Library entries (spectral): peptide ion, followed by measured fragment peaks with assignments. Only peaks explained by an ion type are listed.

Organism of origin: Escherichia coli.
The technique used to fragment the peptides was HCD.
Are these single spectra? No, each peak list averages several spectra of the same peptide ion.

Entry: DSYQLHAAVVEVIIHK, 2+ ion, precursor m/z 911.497
[101.0709,19] [imm Q]
[102.0548,10] [imm E]
[110.0712,100] [imm H]
[129.1022,30] [y1-H2O]
[130.0863,18] [y1-NH3]
[136.0758,52] [imm Y]
[147.1135,40] [y1]
[266.1613,10] [y2-H2O]
[284.1713,36] [y2]
[348.1240,10] [b3-H2O]
[397.2551,9] [y3]
[494.1896,10] [b4]
[744.3344,12] [b6]
[815.3723,17] [b7]
[886.3998,11] [b8]
[985.4854,13] [b9]
[1213.5742,10] [b11]
[1312.6613,10] [b12]
Conf.: 99%

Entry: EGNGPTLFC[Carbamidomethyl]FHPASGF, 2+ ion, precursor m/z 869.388
[120.0809,15] [imm F]
[166.0862,14] [y1]
[169.0607,23] [b2-H2O]
[283.1034,36] [b3-H2O]
[310.1396,11] [y3]
[340.1249,38] [b4-H2O]
[445.1648,25] [int C[Carbamidomethyl]FH]
[460.2192,10] [y5-H2O]
[478.2296,78] [y5]
[538.2255,11] [b6-H2O]
[592.2336,35] [int FC[Carbamidomethyl]FH]
[597.2767,17] [y6-H2O]
[615.2880,26] [y6]
[762.3567,15] [y7]
[922.3866,51] [y8]
[1069.4554,100] [y9]
[1182.5389,31] [y10]
[1283.5850,13] [y11]
[1380.6377,22] [y12]
[1437.6571,11] [y13]
Conf.: 99%

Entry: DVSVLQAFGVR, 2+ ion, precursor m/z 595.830
[84.0449,44] [imm Q-NH3]
[86.0969,100] [imm L/I]
[101.0713,23] [imm Q]
[120.0808,17] [imm F]
[175.1188,13] [y1]
[215.1023,23] [b2]
[284.1236,42] [b3-H2O]
[302.1342,12] [b3]
[383.1916,44] [b4-H2O]
[549.3140,17] [y5]
[677.3711,24] [y6]
[790.4563,34] [y7]
[976.5560,20] [y9]
Conf.: 99%

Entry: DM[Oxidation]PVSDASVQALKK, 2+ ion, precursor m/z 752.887
[129.1028,86] [y1-H2O]
[130.0867,16] [y1-NH3]
[147.1131,36] [y1]
[199.0713,12] [b2-CH4SO]
[263.0699,80] [b2]
[275.2079,17] [y2]
[284.1637,18] [int PVS]
[399.1863,26] [int PVSD]
[431.1987,14] [int M[Oxidation]PVS]
[459.3303,12] [y4]
[621.8582,65] [y12^2+]
[844.5274,28] [y8]
[959.5609,25] [y9]
[1046.5861,100] [y10]
[1242.7031,65] [y12]
Conf.: 99%